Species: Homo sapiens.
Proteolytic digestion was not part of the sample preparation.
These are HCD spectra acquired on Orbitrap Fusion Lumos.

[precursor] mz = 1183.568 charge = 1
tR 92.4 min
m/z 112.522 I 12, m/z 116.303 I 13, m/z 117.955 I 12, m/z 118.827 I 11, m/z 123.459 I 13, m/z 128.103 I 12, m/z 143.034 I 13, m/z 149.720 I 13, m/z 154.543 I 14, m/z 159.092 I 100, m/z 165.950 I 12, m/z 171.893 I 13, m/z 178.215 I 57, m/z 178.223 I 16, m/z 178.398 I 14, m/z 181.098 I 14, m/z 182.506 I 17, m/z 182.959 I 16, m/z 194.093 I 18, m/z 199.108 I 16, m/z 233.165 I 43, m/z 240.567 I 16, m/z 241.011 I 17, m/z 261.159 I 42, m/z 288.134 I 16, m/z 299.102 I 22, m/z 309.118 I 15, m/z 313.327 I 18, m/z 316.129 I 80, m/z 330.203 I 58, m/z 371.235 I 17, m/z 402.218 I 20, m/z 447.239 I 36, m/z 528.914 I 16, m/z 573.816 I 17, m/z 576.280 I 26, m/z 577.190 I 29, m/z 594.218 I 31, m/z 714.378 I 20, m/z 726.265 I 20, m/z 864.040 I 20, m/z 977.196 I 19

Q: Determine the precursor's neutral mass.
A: Applying (m/z − 1.00728) × 1 yields 1182.561 Da.

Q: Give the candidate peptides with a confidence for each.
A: FIWEYDPTL
Confidence in the match: 98%

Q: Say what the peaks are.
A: 159.09 [immonium W] | 330.20 [y3] | 233.17 [a2] | 261.16 [b2] | 447.24 [b3] | 594.22 [int WEYD] | 576.28 [b4]

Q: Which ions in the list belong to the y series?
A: y3.

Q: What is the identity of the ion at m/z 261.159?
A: Ion: b2. m/z: 261.159. Corresponds to the first 2 residues (FI), charge 1+.